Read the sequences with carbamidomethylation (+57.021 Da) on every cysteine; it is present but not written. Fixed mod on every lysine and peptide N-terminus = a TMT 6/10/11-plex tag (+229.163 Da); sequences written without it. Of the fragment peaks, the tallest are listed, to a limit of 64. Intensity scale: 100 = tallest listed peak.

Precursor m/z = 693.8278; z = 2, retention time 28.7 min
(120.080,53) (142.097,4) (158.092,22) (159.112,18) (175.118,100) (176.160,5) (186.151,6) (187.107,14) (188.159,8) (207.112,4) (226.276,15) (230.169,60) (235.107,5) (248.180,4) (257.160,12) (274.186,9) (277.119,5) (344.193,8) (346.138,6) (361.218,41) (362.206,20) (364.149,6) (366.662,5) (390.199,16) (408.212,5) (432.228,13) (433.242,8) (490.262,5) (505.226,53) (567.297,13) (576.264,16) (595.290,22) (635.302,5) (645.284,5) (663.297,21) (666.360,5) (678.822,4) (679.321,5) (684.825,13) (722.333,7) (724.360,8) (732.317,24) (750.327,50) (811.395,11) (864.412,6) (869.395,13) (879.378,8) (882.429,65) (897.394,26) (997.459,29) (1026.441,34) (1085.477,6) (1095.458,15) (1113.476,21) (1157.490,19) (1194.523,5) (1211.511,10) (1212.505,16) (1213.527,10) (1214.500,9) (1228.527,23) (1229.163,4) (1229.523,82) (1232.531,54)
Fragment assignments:
175.118 y(1)+
274.186 y(2)+
361.218 y(3)+
490.262 y(4)+
724.360 y(6)+
811.395 y(7)+
882.429 y(8)+
997.459 y(9)+
390.199 b(1)+
505.226 b(2)+
576.264 b(3)+
663.297 b(4)+
750.327 b(5)+
897.394 b(6)+
1026.441 b(7)+
1113.476 b(8)+
158.092 y(1)-NH3+
257.160 y(2)-NH3+
344.193 y(3)-NH3+
864.412 y(8)-H2O+
645.284 b(4)-H2O+
732.317 b(5)-H2O+
879.378 b(6)-H2O+
1095.458 b(8)-H2O+
1194.523 b(9)-H2O+
362.206 a(1)+
635.302 a(4)+
722.333 a(5)+
869.395 a(6)+
1085.477 a(8)+
684.825 precursor-H2O++
159.112 SV-CO internal
187.107 SV internal
207.112 SF-CO internal
235.107 SF internal
277.119 FE internal
346.138 SFE-H2O internal
364.149 SFE internal
120.080 Imm-F
230.169 cleaved tag
Top hit: CDASSFESVR [very strong]
Molecular formula: C54[13C]4H92N15[15N]O21S
Theoretical neutral mass: 1385.6448 Da
Precursor mass error: -2.7 ppm
Matched intensity: 71%
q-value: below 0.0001
Taxon: Homo sapiens

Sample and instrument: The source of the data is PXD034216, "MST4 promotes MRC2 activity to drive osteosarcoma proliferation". Derived from Homo sapiens. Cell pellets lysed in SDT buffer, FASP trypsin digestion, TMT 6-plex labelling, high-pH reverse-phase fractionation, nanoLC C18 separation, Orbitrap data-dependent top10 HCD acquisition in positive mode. Experimental condition: strain: SaOS-2; material: osteosarcoma cells; tmt mix: MST4 overexpression and empty vector control, three replicates each. The digestion used trypsin. Setup: Orbitrap Fusion, HCD.